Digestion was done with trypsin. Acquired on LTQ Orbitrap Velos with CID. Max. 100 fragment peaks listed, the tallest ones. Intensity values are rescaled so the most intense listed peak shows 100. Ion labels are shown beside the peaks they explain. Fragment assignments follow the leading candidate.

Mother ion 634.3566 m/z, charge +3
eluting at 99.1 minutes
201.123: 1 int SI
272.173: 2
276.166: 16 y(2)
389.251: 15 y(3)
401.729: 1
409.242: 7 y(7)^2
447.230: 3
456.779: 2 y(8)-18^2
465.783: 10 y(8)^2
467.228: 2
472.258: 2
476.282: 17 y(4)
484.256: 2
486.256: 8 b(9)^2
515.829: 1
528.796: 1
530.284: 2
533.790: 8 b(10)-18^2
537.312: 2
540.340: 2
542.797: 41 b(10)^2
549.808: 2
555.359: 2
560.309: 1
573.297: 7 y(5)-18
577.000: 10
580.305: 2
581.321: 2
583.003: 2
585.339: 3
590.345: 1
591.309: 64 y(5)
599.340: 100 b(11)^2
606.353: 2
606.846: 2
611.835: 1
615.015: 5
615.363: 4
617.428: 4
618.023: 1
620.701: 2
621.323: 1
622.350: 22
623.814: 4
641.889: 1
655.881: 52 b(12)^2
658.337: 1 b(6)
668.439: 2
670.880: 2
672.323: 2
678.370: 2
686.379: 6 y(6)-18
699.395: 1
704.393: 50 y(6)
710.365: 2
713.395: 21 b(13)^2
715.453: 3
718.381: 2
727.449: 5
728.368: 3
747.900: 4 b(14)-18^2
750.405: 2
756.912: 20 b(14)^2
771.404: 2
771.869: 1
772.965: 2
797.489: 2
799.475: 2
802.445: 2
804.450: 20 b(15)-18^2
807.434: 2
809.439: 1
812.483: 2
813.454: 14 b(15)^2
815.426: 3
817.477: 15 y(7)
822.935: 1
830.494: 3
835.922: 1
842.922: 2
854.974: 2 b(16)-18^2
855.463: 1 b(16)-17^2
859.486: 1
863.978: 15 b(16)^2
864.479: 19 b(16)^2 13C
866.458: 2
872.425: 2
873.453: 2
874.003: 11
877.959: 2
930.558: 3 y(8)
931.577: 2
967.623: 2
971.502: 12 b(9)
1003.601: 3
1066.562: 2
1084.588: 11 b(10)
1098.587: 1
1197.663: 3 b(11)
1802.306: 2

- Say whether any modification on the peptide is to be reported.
  Yes, the following: deamidation on Q5.

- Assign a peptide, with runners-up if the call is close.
  LAESQ(deam)KDVVILLDSITR
P(correct): 90%

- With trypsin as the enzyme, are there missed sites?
  1, on the C-terminal side of K6.